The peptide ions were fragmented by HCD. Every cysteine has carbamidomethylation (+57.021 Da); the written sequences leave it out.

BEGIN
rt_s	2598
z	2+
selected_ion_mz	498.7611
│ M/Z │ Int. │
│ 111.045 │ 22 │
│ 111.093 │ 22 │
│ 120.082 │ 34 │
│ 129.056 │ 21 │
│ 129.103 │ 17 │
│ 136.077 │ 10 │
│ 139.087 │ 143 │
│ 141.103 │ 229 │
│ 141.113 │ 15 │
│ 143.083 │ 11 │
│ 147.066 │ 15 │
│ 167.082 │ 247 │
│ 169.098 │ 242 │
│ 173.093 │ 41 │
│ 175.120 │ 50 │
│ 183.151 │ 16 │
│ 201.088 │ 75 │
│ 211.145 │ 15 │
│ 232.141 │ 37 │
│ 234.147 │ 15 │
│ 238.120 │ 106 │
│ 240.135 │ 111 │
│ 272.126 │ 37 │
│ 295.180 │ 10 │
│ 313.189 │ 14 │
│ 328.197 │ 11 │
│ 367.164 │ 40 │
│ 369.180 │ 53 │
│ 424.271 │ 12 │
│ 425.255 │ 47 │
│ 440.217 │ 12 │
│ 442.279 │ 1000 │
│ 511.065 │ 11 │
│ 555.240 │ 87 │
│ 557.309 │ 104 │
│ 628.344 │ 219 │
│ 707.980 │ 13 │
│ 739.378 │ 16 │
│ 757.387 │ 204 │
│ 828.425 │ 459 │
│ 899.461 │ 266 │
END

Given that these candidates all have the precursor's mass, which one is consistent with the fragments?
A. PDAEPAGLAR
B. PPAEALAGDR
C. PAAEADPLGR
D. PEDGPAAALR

Best fit: C
Matched b and y fragment ions: 2 for A, 2 for B, 13 for C and 3 for D.

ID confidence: confident
Peaks accounted for: y_4 = 442.279 | y_8 = 828.425 | y_9 = 899.461 | b_2 = 169.098 | a_2 = 141.103 | y_6 = 628.344 | y_7 = 757.387 | b_3 = 240.135 | y_5 = 557.309 | b_6 = 555.240 | internal AE = 201.088 | b_4 = 369.180 | y_1 = 175.120 | y_4-NH3 = 425.255 | internal AE-CO = 173.093 | internal AAE = 272.126 | y_2 = 232.141 | y_7-H2O = 739.378 | internal PL-CO = 183.151 | internal PL = 211.145 | y_4-H2O = 424.271 | b_5 = 440.217 | internal AA = 143.083 | y_3-NH3 = 328.197